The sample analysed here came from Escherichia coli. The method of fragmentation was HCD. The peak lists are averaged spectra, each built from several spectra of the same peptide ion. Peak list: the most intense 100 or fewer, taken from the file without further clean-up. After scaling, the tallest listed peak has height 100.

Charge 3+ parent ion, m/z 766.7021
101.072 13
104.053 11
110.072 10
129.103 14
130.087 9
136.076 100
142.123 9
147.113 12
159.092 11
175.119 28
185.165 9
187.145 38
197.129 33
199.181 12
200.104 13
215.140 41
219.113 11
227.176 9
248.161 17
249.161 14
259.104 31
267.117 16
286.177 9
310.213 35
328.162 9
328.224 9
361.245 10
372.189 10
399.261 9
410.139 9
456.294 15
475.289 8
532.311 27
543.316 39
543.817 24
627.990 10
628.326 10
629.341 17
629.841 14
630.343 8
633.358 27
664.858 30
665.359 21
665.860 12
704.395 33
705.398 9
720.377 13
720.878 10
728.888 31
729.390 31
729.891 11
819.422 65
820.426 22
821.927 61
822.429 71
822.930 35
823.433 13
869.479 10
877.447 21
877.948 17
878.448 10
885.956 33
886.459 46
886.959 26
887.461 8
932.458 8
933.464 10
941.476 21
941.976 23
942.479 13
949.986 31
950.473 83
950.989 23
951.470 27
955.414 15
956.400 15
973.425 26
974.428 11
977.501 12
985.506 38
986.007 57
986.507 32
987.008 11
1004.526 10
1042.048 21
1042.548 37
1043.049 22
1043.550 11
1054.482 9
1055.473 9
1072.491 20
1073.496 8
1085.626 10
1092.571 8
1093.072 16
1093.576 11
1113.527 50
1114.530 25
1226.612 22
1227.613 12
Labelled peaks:
- y1+ +K, 147.11
- y2+ +T, 248.16
- y3+ +L, 361.25
- y4+ +N, 475.29
- y5+ +G, 532.31
- y6+ +T, 633.36
- y7+ +A, 704.40
- y8+ +D, 819.42
- y10+ +YM, 1113.53
- y11+ +L, 1226.61
- b3+ +SGN, 259.10
- b4+ +L, 372.19
- b11+, 973.43
- b12+ +V, 1072.49
- y1-H2O+, 129.10
- y1-NH3+, 130.09
- y9-H2O+, 932.46
- b11-H2O+, 955.41
- b11-NH3+, 956.40
- b12-H2O+, 1054.48
- b12-NH3+, 1055.47
- int(LTA), 286.18
- int(YMD), 410.14
- imm M, 104.05
- imm Y, 136.08
- y7+ isotope, 705.40
- y8+ isotope, 820.43
- b11+ isotope, 974.43
- b12+ isotope, 1073.50
- y10+ isotope, 1114.53
- y11+ isotope, 1227.61
Candidates, best first:
1. SGNLTAADDGAVLYMDATGNLTK (99%)
Chemical formula: C96H156N26O37S
Theoretical neutral mass: 2297.0845 Da
Matched intensity: 30%